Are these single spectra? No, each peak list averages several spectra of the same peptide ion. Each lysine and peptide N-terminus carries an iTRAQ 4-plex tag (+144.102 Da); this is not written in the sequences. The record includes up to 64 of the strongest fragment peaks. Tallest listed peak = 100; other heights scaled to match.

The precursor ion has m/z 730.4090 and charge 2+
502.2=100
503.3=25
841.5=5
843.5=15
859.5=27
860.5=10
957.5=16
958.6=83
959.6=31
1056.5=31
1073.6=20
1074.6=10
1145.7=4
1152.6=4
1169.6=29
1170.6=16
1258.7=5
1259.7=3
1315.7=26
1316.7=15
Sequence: GNADVQNNVLK (prob. 99%)
Source protein: Glycine dehydrogenase (decarboxylating) 1, mitochondrial (GLDP1, Q94B78)
Protein's organism: Arabidopsis thaliana
Ions assigned: 859.5 y6, 958.6 y7, 1073.6 y8, 1258.7 y10, 502.2 b4, 843.5 b7, 957.5 b8, 1056.5 b9, 1169.6 b10, 841.5 y6-H2O, 1152.6 b10-NH3, 860.5 y6 isotope, 959.6 y7 isotope, 1074.6 y8 isotope, 1170.6 b10 isotope, 1259.7 y10 isotope

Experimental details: The specimen is from Arabidopsis thaliana. Fragmentation by CID. Low-resolution MS/MS; allow 0.5 m/z on fragment masses.